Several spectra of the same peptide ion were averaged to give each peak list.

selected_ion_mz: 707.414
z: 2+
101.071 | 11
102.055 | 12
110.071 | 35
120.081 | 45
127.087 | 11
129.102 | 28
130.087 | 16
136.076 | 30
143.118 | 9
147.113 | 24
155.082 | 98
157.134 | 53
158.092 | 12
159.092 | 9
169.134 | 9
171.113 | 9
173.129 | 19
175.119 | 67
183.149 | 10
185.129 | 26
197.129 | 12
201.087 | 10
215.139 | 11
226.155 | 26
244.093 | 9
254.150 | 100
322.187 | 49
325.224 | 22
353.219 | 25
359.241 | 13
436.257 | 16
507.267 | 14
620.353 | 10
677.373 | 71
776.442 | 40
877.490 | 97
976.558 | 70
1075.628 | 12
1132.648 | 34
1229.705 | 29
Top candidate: AIPGVVTVGLFANR
P(correct): 99%
PTMs: none | Theoretical neutral mass: 1412.8140 Da | Protein match: Ribose-5-phosphate isomerase A (rpiA, P0A7Z0) | Position in protein: 188-201
Ions assigned: internal PGV at 254.150 | internal PG at 155.082 | y8 at 877.490 | y6 at 677.373 | y9 at 976.558 | y1 at 175.119 | a2 at 157.134 | imm. F at 120.081 | y7 at 776.442 | y11 at 1132.648 | y12 at 1229.705 | b2 at 185.129 | internal PGVV at 353.219 | y4 at 507.267 | y1-NH3 at 158.092 | y10 at 1075.628 | internal PG-CO at 127.087 | y5 at 620.353 | internal GL at 171.113 | internal GL-CO at 143.118

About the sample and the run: The sample was taken from Escherichia coli. Fragmentation was carried out by HCD.